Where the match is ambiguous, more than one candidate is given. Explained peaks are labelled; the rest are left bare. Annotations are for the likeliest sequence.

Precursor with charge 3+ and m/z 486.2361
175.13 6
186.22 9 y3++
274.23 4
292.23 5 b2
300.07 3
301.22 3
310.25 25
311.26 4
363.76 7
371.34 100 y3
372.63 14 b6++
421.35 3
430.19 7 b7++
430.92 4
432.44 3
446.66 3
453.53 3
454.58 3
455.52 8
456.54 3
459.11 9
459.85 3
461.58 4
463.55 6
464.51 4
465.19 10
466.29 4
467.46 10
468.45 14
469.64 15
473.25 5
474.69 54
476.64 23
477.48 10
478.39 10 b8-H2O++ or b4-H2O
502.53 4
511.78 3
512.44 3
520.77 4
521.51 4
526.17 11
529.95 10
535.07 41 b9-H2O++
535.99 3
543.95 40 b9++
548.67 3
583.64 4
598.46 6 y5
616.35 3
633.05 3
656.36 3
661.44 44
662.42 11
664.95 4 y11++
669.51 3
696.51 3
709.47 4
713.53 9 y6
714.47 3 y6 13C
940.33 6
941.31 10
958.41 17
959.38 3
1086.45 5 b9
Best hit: KYGM[Oxidation]TM[Oxidation]DNLPVR
Assignment confidence: 99%
Mods: oxidation on M4 and oxidation on M6
Calculated mass: 1455.6850 Da
Error: +1.0 ppm
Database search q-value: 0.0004
Neutral mass: 1455.686 Da
Order taken from the database: G3-M6, N8-L9, P10-R12

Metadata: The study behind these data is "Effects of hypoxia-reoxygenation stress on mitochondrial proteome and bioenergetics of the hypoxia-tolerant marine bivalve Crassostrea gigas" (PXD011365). The sample derives from Magallana gigas. The sample: material: gill mitochondria. The proteins had been digested by trypsin. Note that fragmentation was by CID. The fragment scans are low resolution (about ±0.5 m/z).